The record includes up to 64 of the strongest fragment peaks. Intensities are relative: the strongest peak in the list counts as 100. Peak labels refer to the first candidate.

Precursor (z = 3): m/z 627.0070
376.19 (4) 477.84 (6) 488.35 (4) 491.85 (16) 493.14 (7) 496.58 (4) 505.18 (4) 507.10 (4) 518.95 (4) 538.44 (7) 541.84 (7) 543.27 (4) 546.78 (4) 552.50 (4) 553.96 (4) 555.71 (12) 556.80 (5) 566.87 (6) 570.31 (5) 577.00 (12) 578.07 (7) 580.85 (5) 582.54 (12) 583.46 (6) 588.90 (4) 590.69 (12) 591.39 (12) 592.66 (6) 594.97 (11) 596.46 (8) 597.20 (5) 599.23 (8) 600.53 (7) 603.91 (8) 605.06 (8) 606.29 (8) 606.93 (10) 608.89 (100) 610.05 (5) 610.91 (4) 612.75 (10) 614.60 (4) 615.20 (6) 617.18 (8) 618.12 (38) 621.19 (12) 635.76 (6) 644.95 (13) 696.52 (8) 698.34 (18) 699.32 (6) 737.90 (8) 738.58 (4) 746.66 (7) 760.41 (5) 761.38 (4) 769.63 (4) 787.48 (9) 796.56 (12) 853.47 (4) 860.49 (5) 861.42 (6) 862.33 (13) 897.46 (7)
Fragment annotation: y_4 = 488.35, y_6 = 698.34, y_7 = 769.63, y_8 = 897.46, b_5 = 853.47, b_6^2+ = 491.85, b_7^2+ = 555.71, b_8^2+ = 591.39, b_12^2+ = 796.56, b_8-18^2+ = 582.54, b_11-18^2+ = 737.90, b_12-18^2+ = 787.48, p-18^3+ = 621.19, y_6 M+1 = 699.32
Candidate: (tmt)-SRGC(cam)YEQAPLTVLR 99%
Modified residues: a TMT 6/10/11-plex tag on the N-terminus and carbamidomethylation on C4; Molecular formula: C78[13C]4H136N23[15N]O24S; Monoisotopic mass: 1877.9985 Da; Precursor error: +0.4 ppm; Explained intensity: 23%; Backbone bonds with an ion: 6 of 13; Source protein: Argininosuccinate synthase (ARG1, P22768); Residues: 281-294; Measured neutral mass: 1877.999 Da; Residues the ladder does not order: S1-Y5, P9-L10, T11-V12, L13-R14

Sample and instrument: The sample analysed here came from Saccharomyces cerevisiae. MS2 resolution: low (0.5 m/z tolerance).